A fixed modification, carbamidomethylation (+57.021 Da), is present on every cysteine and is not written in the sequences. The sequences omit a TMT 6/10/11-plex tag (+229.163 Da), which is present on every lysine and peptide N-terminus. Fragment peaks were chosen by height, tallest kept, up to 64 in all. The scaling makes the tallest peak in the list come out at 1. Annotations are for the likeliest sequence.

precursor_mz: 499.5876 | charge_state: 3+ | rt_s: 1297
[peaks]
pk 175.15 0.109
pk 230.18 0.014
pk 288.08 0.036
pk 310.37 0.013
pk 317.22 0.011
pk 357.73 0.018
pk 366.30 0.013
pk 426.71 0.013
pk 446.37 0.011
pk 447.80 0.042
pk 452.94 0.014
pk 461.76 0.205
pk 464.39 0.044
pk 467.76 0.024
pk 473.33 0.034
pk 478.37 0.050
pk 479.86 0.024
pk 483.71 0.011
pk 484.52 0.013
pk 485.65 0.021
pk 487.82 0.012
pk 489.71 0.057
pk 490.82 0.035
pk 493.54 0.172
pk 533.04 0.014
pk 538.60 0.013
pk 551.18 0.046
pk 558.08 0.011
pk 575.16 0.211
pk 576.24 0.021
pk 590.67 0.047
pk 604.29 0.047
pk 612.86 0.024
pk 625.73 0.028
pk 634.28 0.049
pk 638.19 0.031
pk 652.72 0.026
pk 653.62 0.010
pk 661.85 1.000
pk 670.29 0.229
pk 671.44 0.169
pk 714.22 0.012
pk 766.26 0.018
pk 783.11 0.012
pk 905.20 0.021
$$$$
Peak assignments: 175.15: y1; 288.08: y5 2+; 461.76: b6 2+; 464.39: b2; 478.37: y4; 493.54: precursor-H2O 3+; 551.18: b3; 575.16: y5; 576.24: y5 isotope; 590.67: y10 2+; 604.29: b9 2+; 638.19: b4; 661.85: b10 2+
Possible sequences:
1) SFSSQRPGMDR	99%
Modifications: only the fixed ones
Molecular formula: C59[13C]4H102N19[15N]O20S
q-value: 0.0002
From protein: Protein PRRC2A (Prrc2a, Q7TSC1)
Measured neutral mass: 1495.741 Da
Order taken from the database: Q5-R6, G8-M9

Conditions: The origin of the sample is Mus musculus. Enzyme: trypsin. Fragmentation = CID. Fragment masses are of low resolution, good to about 0.5 m/z.